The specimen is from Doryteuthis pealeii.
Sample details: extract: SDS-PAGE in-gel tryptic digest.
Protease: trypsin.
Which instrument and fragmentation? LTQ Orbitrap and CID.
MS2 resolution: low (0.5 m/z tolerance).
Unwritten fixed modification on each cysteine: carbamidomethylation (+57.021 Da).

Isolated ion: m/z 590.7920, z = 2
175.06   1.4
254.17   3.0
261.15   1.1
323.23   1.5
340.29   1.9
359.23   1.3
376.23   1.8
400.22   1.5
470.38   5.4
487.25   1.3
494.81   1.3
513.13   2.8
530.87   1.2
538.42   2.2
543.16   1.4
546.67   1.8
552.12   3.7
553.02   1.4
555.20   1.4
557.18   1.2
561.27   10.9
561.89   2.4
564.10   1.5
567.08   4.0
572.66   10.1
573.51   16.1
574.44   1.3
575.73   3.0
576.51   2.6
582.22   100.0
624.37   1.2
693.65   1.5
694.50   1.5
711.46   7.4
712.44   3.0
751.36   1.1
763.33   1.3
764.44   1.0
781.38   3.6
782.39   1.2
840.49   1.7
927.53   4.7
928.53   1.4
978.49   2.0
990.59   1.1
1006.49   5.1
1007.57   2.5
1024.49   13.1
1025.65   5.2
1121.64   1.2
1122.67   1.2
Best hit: RPSESHSPQR 0.99
Elemental formula: C47H77N19O17
Monoisotopic mass: 1179.5745 Da
Matched intensity: 57%
Bond coverage: 4 of 9
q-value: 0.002
Protein match: Reflectin-like protein B1 (D3UA45)
Location: 216-225
Observed mass: 1179.569 Da
Residues whose order the peaks leave open: S3-E4, S5-S7, P8-R10
Peak annotations:
254.17: b(2)
582.22: p-H2O++
711.46: y(6)
712.44: y(6) 13C
781.38: b(7)
782.39: b(7) 13C
927.53: y(8)
928.53: y(8) 13C
978.49: a(9)
1024.49: y(9)
1025.65: y(9) 13C